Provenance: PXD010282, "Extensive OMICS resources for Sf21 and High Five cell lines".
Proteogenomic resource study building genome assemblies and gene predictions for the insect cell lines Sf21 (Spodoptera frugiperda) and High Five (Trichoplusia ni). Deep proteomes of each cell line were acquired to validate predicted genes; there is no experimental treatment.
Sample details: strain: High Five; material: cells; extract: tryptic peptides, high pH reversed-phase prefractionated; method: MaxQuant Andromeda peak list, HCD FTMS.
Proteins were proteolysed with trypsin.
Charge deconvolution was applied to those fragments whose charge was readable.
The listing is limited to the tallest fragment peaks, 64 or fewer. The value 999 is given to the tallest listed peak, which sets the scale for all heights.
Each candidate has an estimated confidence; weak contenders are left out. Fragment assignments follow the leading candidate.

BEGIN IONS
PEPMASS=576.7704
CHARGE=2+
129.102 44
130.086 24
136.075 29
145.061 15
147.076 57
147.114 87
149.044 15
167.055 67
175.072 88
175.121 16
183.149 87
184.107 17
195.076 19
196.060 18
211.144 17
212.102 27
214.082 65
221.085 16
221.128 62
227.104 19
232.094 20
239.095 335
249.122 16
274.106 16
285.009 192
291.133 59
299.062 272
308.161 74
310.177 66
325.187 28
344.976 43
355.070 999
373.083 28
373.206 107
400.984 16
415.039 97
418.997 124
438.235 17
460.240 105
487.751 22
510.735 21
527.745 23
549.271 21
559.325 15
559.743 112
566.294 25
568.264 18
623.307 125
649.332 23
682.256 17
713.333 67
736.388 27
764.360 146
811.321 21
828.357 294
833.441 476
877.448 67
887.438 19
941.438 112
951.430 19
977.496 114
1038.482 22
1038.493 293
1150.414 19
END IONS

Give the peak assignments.
828.357 = y6, 1038.493 = y8, 764.360 = y6-CH4SO, 941.438 = y7, 147.114 = y1, 308.161 = b3-NH3, 713.333 = y5, 310.177 = y2, 129.102 = y1-H2O, 136.075 = imm(Y), 325.187 = b3, 212.102 = b2, 566.294 = y4, 130.086 = y1-NH3, 649.332 = y5-CH4SO, 549.271 = y4-NH3, 811.321 = y6-NH3, 195.076 = b2-NH3, 568.264 = parent-NH3^2, 184.107 = a2, 438.235 = y3

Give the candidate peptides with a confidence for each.
NPLDM(ox)QQYK
Est. probability: 99%
Lower-ranked matches: none in contention

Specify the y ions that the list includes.
y1, y2, y3, y4, y5, y6, y7 and y8.

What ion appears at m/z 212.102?
The peak at m/z 212.102 is b2: the first 2 residues (NP), charge 1+.